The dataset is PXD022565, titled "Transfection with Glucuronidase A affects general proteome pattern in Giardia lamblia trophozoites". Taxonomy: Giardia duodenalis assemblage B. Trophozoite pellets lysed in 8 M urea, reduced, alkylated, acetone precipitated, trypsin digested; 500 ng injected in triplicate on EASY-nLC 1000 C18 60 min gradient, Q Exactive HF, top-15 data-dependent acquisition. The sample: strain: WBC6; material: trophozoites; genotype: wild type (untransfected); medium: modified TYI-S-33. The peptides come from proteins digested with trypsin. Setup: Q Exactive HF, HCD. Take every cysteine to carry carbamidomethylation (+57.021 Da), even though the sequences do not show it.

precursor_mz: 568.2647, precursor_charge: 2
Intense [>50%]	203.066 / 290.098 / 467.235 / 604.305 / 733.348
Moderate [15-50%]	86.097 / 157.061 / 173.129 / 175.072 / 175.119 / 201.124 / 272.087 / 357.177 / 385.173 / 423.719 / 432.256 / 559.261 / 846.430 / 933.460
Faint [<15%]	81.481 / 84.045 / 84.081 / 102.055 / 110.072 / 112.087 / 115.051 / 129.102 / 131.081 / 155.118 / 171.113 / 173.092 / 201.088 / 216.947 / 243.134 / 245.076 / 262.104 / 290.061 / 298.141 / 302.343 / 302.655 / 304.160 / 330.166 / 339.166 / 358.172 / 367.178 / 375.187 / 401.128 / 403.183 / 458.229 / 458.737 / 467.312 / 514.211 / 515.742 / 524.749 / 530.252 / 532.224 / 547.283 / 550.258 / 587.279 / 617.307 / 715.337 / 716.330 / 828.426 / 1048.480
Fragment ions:
175.119  y(1)
304.160  y(2)
432.256  y(3)
547.283  y(4)
604.305  y(5)
302.655  y(5) 2+
733.348  y(6)
367.178  y(6) 2+
846.430  y(7)
423.719  y(7) 2+
933.460  y(8)
467.235  y(8) 2+
1048.480  y(9)
524.749  y(9) 2+
203.066  b(2)
290.098  b(3)
403.183  b(4)
532.224  b(5)
530.252  y(4)-NH3
587.279  y(5)-NH3
715.337  y(6)-H2O
358.172  y(6)-H2O 2+
828.426  y(7)-H2O
458.229  y(8)-H2O 2+
515.742  y(9)-H2O 2+
272.087  b(3)-H2O
385.173  b(4)-H2O
514.211  b(5)-H2O
175.072  a(2)
262.104  a(3)
375.187  a(4)
559.261  precursor-H2O 2+
173.129  int. SL-CO
201.124  int. SL
243.134  int. LE
330.166  int. SLE
84.045  imm. E-H2O
84.081  imm. K-NH3
86.097  imm. L/I
102.055  imm. E
112.087  imm. R-NH3
Proposed peptide: SDSLEGDKER
Estimated confidence: near certain, 99%
Molecular formula: C44H74N14O21 | Matched intensity: 87% | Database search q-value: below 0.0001